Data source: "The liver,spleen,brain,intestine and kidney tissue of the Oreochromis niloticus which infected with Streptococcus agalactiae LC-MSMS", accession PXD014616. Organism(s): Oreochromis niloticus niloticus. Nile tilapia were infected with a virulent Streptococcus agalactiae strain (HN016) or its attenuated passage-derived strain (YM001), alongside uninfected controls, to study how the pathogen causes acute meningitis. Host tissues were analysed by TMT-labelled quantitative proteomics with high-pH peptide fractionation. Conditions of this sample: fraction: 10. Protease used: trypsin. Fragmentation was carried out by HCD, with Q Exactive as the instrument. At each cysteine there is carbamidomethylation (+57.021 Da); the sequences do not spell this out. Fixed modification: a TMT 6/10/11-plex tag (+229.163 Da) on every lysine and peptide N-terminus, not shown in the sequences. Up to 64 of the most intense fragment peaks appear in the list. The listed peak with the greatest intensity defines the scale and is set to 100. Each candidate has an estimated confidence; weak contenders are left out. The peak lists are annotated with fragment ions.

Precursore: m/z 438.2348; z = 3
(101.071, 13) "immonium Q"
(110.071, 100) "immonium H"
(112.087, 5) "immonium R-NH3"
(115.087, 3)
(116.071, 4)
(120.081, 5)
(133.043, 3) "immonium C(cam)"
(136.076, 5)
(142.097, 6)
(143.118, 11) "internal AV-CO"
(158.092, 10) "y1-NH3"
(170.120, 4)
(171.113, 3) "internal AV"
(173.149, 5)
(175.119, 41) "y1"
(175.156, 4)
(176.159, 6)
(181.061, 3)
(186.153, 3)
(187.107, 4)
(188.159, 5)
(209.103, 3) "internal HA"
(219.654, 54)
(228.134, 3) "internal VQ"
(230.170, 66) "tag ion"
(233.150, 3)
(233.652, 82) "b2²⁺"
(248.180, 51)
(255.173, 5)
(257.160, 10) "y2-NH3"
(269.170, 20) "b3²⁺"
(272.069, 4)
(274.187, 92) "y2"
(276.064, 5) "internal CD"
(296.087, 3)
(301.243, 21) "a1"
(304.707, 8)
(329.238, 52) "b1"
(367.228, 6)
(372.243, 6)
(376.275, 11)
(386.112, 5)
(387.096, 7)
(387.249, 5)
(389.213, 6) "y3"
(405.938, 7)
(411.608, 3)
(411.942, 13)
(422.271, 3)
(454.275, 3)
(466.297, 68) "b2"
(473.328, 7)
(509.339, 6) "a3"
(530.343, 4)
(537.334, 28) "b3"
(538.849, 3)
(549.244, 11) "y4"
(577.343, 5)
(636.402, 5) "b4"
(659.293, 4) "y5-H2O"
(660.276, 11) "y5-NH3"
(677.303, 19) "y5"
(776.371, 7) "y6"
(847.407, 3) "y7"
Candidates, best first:
- VHAVQCDVR, probability 90%
Molecular formula: C52[13C]4H94N17[15N]O16S
Calculated mass: 1311.6920 Da
Precursor error: -7.2 ppm
Explained intensity: 72%
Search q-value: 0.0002
Source protein: 2,4-dienoyl-CoA reductase [(3E)-enoyl-CoA-producing], mitochondrial (DECR1, I3IYT4)
Taxon: Oreochromis niloticus
Neutral mass: 1311.683 Da